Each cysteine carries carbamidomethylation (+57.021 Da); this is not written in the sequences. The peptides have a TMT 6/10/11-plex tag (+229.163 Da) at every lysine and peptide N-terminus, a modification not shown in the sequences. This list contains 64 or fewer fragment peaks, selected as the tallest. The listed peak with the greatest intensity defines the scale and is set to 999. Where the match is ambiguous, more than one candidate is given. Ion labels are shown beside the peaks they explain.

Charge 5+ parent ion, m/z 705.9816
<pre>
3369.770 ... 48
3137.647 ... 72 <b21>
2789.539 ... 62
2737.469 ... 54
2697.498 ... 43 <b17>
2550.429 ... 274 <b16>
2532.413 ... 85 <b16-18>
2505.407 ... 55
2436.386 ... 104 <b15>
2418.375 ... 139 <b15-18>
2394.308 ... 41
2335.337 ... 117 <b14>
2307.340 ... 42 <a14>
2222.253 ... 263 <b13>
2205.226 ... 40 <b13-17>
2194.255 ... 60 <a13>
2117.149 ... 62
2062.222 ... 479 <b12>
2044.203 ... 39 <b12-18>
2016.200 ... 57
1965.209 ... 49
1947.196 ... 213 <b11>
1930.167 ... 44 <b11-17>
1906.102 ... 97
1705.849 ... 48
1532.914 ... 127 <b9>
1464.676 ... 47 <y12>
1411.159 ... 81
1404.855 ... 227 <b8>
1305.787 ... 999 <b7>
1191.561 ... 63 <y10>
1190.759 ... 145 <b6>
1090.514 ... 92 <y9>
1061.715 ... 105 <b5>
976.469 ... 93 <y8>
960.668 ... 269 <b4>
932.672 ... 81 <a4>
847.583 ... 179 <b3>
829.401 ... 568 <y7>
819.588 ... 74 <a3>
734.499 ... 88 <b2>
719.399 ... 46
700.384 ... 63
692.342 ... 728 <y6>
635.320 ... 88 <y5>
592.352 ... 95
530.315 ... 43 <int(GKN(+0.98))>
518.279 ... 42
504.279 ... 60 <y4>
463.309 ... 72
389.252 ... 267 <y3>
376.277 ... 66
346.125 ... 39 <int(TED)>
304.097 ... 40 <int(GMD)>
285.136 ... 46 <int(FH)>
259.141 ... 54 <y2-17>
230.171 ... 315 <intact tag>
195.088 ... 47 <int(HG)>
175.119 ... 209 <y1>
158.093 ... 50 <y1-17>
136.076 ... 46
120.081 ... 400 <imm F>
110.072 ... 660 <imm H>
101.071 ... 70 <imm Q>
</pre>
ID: FKLITEDVQGKN(+0.98)CLTNFHGMDLTR
Chance of being right: 98%
Next best: none
Modified residues: deamidation on N12
Chemical formula: C147[13C]12H256N37[15N]3O45S2
Theoretical neutral mass: 3524.8728 Da
Precursor error: -0.3 ppm
Bonds covered: 20 of 23
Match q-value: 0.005
Source protein: Small ribosomal subunit protein eS1 (RPS3A, P61247)
Order taken from the database: F1-K2, G10-K11, L22-T23

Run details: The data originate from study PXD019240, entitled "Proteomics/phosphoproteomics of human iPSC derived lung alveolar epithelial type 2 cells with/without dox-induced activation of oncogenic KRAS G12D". The material is from Homo sapiens. Sample conditions: strain: iPSC line with NKX2-1 GFP and SFTPC tdTomato reporters; material: iPSC-derived alveolar epithelial type 2 cells; genotype: doxycycline-inducible KRAS G12D in AAVS1; extract: whole proteome; tmt mix: doxycycline vs vehicle. Proteolysis was carried out with trypsin. Analysis was carried out on Q Exactive HF-X. Note that fragments of known charge are reported as if singly charged.